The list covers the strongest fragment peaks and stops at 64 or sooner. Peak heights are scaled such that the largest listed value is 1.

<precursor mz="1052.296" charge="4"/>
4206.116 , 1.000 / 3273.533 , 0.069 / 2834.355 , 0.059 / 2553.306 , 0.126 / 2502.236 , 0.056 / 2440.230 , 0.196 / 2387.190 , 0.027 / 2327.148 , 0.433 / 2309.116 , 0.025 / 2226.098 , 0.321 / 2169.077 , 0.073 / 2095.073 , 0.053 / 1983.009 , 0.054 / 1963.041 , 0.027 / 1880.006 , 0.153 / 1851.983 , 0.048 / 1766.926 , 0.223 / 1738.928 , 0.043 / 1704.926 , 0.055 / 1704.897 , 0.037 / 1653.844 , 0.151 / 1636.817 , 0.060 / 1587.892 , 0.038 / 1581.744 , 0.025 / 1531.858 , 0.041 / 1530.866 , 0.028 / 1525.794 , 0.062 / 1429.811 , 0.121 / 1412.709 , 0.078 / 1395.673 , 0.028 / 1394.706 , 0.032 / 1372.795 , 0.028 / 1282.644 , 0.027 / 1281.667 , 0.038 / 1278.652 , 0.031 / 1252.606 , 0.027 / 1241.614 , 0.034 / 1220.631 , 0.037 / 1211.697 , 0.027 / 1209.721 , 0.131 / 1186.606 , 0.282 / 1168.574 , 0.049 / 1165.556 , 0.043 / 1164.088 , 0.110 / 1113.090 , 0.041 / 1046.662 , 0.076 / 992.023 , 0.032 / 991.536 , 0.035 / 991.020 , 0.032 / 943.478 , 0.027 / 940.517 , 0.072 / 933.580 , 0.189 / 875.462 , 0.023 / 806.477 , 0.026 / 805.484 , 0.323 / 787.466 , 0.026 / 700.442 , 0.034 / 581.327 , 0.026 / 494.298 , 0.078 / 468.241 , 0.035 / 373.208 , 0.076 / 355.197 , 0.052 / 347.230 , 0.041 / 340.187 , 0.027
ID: LSTAIDEGRKDPELQLITGGEYDSSTGYYIKPTIFLSK (prob. 99%)
Formula: C189H297N45O63; Calculated monoisotopic mass: 4205.1420 Da; From protein: Multifunctional fusion protein (SMACR_02805, A0A8S9A1V2); Protein positions: 431-468
Fragment annotation: 340.187 is int(PEL), 347.230 is y(3), 355.197 is b(4)-H2O, 373.208 is b(4), 494.298 is y(4), 581.327 is int(PELQL), 787.466 is y(7)-H2O, 805.484 is y(7), 875.462 is b(16)-NH3++, 933.580 is y(8), 940.517 is b(17)++, 943.478 is b(9), 991.020 is b(18)++, 992.023 is y(17)++, 1046.662 is y(9), 1164.088 is y(21)++, 1168.574 is b(11)-H2O, 1186.606 is b(11), 1209.721 is y(10), 1220.631 is y(22)++, 1278.652 is y(34)+++, 1372.795 is y(11), 1394.706 is b(13)-H2O, 1395.673 is b(13)-NH3, 1412.709 is b(13), 1429.811 is y(12), 1525.794 is b(14), 1530.866 is y(13), 1531.858 is y(13) isotope, 1636.817 is b(15)-NH3, 1653.844 is b(15), 1704.926 is y(15), 1738.928 is y(31)++, 1766.926 is b(16), 1880.006 is b(17), 1963.041 is b(18)-H2O, 1983.009 is y(17), 2095.073 is b(20), 2169.077 is y(19), 2226.098 is y(20), 2309.116 is y(21)-H2O, 2327.148 is y(21), 2387.190 is b(22), 2440.230 is y(22), 2502.236 is b(23), 2553.306 is y(23), 2834.355 is b(27), 3273.533 is b(30)

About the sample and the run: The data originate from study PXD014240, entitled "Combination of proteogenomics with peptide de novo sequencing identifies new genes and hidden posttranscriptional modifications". Biological source: Sordaria macrospora. Experimental condition: strain: R19027 (wild type); genotype: wild type; genome: PRJNA391581; material: mycelium; time: 7 days; medium: BMM liquid medium; method: trypsin digestion, pH 8. Cleaved with trypsin.